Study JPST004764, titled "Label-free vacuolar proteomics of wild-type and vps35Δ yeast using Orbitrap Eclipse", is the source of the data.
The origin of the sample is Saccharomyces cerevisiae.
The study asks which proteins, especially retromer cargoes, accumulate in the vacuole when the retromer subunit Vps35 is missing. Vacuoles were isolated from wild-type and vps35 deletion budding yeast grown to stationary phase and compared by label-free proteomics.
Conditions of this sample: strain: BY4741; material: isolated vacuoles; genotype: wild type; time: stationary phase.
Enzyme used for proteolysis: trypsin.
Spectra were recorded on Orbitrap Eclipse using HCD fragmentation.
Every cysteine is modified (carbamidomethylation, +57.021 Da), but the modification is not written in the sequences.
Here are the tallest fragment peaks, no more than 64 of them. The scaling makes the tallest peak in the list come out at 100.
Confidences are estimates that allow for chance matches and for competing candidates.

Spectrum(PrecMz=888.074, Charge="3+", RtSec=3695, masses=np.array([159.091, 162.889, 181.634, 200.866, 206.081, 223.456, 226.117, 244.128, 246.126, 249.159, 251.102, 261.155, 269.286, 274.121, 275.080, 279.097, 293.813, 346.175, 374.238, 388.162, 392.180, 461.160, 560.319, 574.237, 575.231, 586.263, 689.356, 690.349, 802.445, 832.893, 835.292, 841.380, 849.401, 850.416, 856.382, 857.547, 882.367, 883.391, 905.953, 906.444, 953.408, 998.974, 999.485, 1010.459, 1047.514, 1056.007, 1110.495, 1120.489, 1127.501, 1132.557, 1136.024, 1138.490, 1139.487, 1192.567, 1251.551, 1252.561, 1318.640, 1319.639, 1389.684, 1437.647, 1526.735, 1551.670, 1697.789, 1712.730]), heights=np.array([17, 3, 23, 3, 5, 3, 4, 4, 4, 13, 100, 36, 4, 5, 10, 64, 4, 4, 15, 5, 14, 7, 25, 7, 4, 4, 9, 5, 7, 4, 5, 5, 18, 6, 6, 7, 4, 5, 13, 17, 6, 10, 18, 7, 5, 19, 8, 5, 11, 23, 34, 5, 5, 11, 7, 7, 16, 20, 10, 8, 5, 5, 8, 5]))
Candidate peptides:
- DYICNWLGNHAWSNELEWINK: 99%
Modified residues: only the fixed ones
Share of listed intensity explained: 69%
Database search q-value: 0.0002
Observed mass: 2661.200 Da
Peak assignments:
- y2, 261.16
- y3, 374.24
- y4, 560.32
- y5, 689.36
- y6, 802.45
- y9, 1132.56
- y10, 1318.64
- y11, 1389.68
- y12, 1526.74
- y14, 1697.79
- y14++, 849.40
- y15++, 905.95
- y16++, 998.97
- y17++, 1056.01
- y18++, 1136.02
- y19++, 1192.57
- b2, 279.10
- b3, 392.18
- y2-NH3, 244.13
- y18-NH3++, 1127.50
- a2, 251.10
- IC-CO internal, 246.13
- IC internal, 274.12
- CN internal, 275.08
- ICN internal, 388.16
- CNW internal, 461.16
- imm(W), 159.09
- y10 iso1, 1319.64